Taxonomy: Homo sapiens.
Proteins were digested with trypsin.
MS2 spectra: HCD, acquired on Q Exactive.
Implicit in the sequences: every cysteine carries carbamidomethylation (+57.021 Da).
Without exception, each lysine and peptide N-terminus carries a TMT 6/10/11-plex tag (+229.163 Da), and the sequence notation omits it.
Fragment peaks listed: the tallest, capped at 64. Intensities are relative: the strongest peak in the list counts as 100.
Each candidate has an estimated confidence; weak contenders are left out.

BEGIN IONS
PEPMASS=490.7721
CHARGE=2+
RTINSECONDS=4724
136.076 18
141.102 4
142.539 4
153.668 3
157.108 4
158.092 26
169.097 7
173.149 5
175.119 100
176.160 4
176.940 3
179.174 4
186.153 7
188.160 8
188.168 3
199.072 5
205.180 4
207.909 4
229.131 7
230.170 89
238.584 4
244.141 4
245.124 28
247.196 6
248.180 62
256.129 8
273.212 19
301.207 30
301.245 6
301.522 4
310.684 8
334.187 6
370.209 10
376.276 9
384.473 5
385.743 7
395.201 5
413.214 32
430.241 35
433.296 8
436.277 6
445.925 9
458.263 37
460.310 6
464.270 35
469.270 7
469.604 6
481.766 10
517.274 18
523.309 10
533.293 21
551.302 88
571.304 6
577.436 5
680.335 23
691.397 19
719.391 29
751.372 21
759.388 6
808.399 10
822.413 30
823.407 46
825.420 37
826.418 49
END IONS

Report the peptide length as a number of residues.
Its length is 7 residues.

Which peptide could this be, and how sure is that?
- AYSPASR | 95%

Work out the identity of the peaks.
y1 175.119, y4 430.241, y5 517.274, y6 680.335, b1 301.207, b2 464.270, b3 551.302, b5 719.391, y1-18 157.108, y1-17 158.092, y2-18 244.141, y2-17 245.124, y4-17 413.214, b3-18 533.293, a1 273.212, a2 436.277, a3 523.309, a5 691.397, prec-18^2 481.766, PA-28 internal 141.102, PA internal 169.097, SPA internal 256.129, immonium Y 136.076, tag ion 230.170

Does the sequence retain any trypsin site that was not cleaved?
No site was missed.

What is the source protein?
E3 ubiquitin-protein ligase RNF213 (RNF213, Q63HN8), residues 4207 to 4213.

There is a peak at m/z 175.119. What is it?
m/z 175.119 represents y1, namely the last residue (R), charge 1+.

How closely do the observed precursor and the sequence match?
Error +0.7 ppm vs. calculated m/z 490.7718.